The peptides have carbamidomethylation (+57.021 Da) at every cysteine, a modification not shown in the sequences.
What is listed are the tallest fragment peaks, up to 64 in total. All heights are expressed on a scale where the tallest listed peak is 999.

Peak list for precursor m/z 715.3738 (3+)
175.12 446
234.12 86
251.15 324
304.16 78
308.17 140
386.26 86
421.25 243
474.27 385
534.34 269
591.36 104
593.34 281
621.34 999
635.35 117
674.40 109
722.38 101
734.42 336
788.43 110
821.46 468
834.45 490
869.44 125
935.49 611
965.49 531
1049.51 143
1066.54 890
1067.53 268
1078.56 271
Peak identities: 175.12 y(1) +R, 304.16 y(2) +E, 474.27 y(4) +GL, 621.34 y(5) +F, 734.42 y(6) +I, 821.46 y(7) +S, 935.49 y(8) +N, 1066.54 y(9) +M, 251.15 b(2) +LH, 308.17 b(3) +G, 421.25 b(4) +L, 534.34 b(5) +I, 591.36 b(6) +G, 834.45 b(8) +T(fo)N, 965.49 b(9) +M, 1078.56 b(10) +I, 1049.51 y(9)-NH3
Call: LHGLIGT(fo)NMIMNSIFGLER
Chance of being right: 80%
Next best: none
Neutral mass: 2143.100 Da

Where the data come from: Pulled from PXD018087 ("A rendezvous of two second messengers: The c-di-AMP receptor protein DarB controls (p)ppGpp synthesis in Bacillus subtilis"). The specimen is from Bacillus subtilis subsp. subtilis str. 168. Conditions of this sample: strain: 168; material: affinity pull-down eluate; extract: SDS-PAGE gel band, in-gel trypsin digest. Enzyme used for proteolysis: trypsin. Ion dissociation was performed by HCD.